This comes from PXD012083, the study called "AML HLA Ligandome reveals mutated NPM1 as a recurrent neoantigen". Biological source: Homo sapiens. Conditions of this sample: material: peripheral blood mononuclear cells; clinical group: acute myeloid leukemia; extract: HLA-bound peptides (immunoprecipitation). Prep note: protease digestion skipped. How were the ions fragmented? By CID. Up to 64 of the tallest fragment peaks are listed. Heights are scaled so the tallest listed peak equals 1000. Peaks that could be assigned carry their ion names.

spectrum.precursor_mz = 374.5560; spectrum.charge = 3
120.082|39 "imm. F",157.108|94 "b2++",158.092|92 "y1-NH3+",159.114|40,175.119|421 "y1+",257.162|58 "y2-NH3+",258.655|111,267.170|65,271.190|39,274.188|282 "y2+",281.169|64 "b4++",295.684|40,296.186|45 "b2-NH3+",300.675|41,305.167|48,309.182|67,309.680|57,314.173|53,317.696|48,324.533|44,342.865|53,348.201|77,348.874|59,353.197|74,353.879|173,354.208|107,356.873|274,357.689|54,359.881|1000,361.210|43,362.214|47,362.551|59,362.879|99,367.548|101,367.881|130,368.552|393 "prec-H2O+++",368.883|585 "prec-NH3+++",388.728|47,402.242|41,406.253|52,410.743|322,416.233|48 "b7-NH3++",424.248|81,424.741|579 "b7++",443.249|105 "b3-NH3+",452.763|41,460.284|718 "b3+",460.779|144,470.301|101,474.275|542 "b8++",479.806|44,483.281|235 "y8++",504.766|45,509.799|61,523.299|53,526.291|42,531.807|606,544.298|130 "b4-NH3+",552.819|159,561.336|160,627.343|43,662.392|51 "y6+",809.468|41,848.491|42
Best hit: RRFTTSVVR
Estimated probability: 0.99
Alternative assignments: none in contention
Chemical formula: C48H84N18O13 | Calculated monoisotopic mass: 1120.6465 Da | Explained intensity: 47% | Cleavages seen: 6 of 8 | Source protein: Cytochrome c oxidase subunit 7C, mitochondrial (COX7C, P15954) | Position in protein: 7-15 | Taxon: Homo sapiens | Precursor neutral mass: 1120.646 Da | Order taken from the database: T5-V7